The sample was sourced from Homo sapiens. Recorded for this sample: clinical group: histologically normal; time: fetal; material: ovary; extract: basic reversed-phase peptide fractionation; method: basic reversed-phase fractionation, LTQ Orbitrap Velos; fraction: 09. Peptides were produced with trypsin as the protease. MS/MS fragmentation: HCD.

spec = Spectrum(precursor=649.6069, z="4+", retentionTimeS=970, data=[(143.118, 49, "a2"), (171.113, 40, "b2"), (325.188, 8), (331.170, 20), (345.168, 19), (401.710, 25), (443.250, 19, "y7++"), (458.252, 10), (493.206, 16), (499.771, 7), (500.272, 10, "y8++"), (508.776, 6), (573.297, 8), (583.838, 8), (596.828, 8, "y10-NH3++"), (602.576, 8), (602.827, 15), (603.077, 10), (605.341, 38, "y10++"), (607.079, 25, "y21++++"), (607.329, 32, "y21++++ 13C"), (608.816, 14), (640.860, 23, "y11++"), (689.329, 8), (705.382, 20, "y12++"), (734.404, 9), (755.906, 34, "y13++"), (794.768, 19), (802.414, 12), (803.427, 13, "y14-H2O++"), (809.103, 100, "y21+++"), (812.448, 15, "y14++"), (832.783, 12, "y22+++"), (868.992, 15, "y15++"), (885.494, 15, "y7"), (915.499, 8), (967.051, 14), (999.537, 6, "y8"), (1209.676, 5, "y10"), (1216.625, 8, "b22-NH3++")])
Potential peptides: {"VAPDEHPILLTEAPLNPKIN[Deamidated]REK": "fairly confident"}
Precursor error: -3.2 ppm
Bonds covered: 10 of 22
Protein's organism: Homo sapiens
Observed mass: 2594.398 Da